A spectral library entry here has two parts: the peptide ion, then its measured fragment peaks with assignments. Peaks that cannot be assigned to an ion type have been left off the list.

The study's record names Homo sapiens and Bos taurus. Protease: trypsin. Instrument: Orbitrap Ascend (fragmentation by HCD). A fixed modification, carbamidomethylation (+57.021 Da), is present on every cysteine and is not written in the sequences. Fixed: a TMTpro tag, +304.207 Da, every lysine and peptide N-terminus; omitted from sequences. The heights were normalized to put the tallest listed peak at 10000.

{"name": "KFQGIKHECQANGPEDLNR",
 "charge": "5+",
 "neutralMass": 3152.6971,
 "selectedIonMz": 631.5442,
 "peak_list": [[175.117,4379,"y1"],[305.211,3073,"intact tag"],[372.184,4847,"y6^2"],[402.243,7522,"y3"],[517.264,3892,"y4"],[539.016,9270,"b6^3"],[584.705,3493,"b7^3"],[627.929,2825,"p-H2O^5"],[646.302,3165,"y5"],[681.071,2729,"b9^3"],[743.353,8109,"y6"],[785.436,3474,"b12^3"],[800.385,8533,"y7"],[914.432,10000,"y8"],[985.467,5362,"y9"]]}
Estimated confidence: 0.99